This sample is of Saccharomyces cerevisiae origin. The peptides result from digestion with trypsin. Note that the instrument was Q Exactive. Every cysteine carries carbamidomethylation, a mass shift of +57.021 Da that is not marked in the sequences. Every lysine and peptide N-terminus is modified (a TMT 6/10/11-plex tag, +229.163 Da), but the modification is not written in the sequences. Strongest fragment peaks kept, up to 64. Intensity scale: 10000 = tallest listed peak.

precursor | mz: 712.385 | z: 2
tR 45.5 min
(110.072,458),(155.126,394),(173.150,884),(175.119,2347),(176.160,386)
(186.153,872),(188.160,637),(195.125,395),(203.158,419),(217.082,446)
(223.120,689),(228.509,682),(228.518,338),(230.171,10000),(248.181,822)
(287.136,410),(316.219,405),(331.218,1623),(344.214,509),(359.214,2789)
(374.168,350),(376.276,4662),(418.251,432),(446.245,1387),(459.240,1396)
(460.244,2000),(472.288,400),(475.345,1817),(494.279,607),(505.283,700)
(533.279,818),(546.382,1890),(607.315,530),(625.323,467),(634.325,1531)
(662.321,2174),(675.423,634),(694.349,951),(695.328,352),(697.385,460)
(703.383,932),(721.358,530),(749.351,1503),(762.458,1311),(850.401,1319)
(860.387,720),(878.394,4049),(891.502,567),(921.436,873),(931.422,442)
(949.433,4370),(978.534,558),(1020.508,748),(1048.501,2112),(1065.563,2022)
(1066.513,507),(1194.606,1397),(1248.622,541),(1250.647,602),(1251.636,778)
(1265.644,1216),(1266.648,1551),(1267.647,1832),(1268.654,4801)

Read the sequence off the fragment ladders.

The precursor ion at m/z 712.385 carries charge 2+, so its neutral mass is 1422.755 Da.

Reading the y ions from the C-terminus, with water plus a proton (19.018) as the start:
y1 376.276: +357.258 = K(+229.16)
y2 475.345: +99.069 = V
y3 546.382: +71.037 = A
y4 675.423: +129.041 = E
y5 762.458: +87.035 = S
y6 891.502: +129.044 = E
y7 978.534: +87.032 = S
y8 1065.563: +87.029 = S
Delta (MH+ - last y): 358.20 = E with the terminal +229.16

b series from the N-terminal end, starting value H+ (1.007):
b1 359.214: +358.207 = E with the terminal +229.16
b2 446.245: +87.031 = S
b3 533.279: +87.034 = S
b4 662.321: +129.042 = E
b5 749.351: +87.030 = S
b6 878.394: +129.043 = E
b7 949.433: +71.039 = A
b8 1048.501: +99.068 = V
From the last b ion to the whole peptide (MH+ - H2O): 357.25 = K(+229.16)

The assignment is ESSESEAVK, and calculation gives its mass as 1422.761 Da.

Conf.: 99%
Fragment annotation:
y1 376.28
y2 475.35
y3 546.38
y4 675.42
y5 762.46
y6 891.50
y7 978.53
y8 1065.56
b1 359.21
b2 446.25
b3 533.28
b4 662.32
b5 749.35
b6 878.39
b7 949.43
b8 1048.50
b6-H2O 860.39
b7-H2O 931.42
a1 331.22
a2 418.25
a3 505.28
a4 634.33
a5 721.36
a6 850.40
a7 921.44
a8 1020.51
parent-H2O++ 703.38
internal-SE 217.08
tag ion 230.17